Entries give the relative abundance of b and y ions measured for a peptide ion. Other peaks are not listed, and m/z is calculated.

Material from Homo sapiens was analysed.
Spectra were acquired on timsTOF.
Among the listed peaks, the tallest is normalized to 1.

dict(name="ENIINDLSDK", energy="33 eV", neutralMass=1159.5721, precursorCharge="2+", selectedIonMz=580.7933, data=[(244.093, 0.33, "b2"), (357.177, 0.39, "b3"), (470.261, 0.12, "b4"), (691.326, 0.66, "y6"), (804.410, 1.00, "y7"), (812.415, 0.10, "b7"), (917.494, 0.30, "y8"), (1031.537, 0.11, "y9")])

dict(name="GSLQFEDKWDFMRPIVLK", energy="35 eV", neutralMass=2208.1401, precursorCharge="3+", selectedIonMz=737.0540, data=[(386.203, 0.14, "b4"), (533.272, 0.39, "b5"), (559.823, 0.88, "y9^2+"), (662.314, 0.44, "b6"), (725.503, 0.15, "y6"), (777.341, 0.47, "b7"), (856.544, 0.06, "y7"), (869.406, 0.51, "b14^2+"), (912.479, 0.96, "y14^2+"), (925.948, 1.00, "b15^2+"), (975.483, 0.80, "b16^2+"), (976.509, 0.62, "y15^2+"), (1032.025, 0.54, "b17^2+"), (1033.051, 0.67, "y16^2+"), (1118.639, 0.22, "y9"), (1206.543, 0.16, "b10"), (1304.718, 0.06, "y10")])

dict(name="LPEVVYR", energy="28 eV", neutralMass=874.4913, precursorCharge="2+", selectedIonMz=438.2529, data=[(338.182, 0.38, "y2"), (437.251, 0.55, "y3"), (536.319, 0.49, "y4"), (665.362, 0.85, "y5"), (762.414, 1.00, "y6")])

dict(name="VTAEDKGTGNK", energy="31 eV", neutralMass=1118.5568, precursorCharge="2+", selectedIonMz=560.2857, data=[(272.160, 0.71, "b3"), (476.246, 1.00, "y5"), (719.368, 0.47, "y7"), (848.411, 0.54, "y8"), (919.448, 0.49, "y9"), (1020.496, 0.77, "y10")])

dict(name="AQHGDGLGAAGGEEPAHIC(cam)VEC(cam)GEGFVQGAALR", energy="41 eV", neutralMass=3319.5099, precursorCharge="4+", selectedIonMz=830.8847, data=[(340.162, 0.12, "b7^2+"), (357.716, 0.43, "y7^2+"), (359.240, 0.32, "y3"), (368.672, 0.49, "b8^2+"), (430.277, 0.60, "y4"), (439.709, 0.52, "b10^2+"), (487.299, 0.65, "y5"), (561.252, 0.40, "b13^2+"), (566.232, 0.35, "b6"), (615.357, 0.24, "y6"), (625.773, 0.43, "b14^2+"), (679.316, 0.28, "b7"), (714.426, 0.50, "y7"), (736.337, 0.11, "b8"), (778.348, 0.24, "b17^2+"), (807.374, 1.00, "b9"), (834.890, 0.93, "b18^2+"), (861.494, 0.29, "y8"), (878.411, 0.33, "b10"), (918.516, 0.23, "y9"), (935.433, 0.29, "b11"), (951.951, 0.10, "y17^2+"), (964.439, 0.56, "b20^2+"), (1028.961, 0.23, "b21^2+"), (1035.996, 0.33, "y19^2+"), (1047.558, 0.21, "y10"), (1104.580, 0.17, "y11"), (1121.497, 0.23, "b13"), (1137.487, 0.48, "b23^2+"), (1202.008, 0.25, "b24^2+"), (1222.060, 0.09, "y23^2+"), (1250.540, 0.35, "b14")])

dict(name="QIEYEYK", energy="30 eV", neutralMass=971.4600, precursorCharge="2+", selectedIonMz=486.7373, data=[(310.176, 0.35, "y2"), (371.193, 0.03, "b3"), (439.219, 0.49, "y3"), (602.282, 0.68, "y4"), (663.298, 0.20, "b5"), (731.325, 1.00, "y5"), (844.409, 0.41, "y6")])

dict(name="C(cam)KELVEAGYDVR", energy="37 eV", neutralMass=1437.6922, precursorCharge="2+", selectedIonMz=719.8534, data=[(274.187, 0.49, "y2"), (289.133, 0.67, "b2"), (418.175, 0.60, "b3"), (531.260, 0.72, "b4"), (609.299, 0.56, "y5"), (680.336, 0.88, "y6"), (759.371, 0.66, "b6"), (809.379, 0.39, "y7"), (908.447, 0.56, "y8"), (1021.531, 1.00, "y9"), (1050.492, 0.49, "b9"), (1150.574, 0.94, "y10")])

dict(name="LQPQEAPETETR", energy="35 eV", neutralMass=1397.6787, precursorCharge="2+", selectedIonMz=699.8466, data=[(242.150, 0.84, "b2"), (667.341, 0.41, "b6"), (732.352, 0.58, "y6"), (803.389, 0.85, "y7"), (932.432, 0.71, "y8"), (1060.491, 0.25, "y9"), (1157.543, 1.00, "y10")])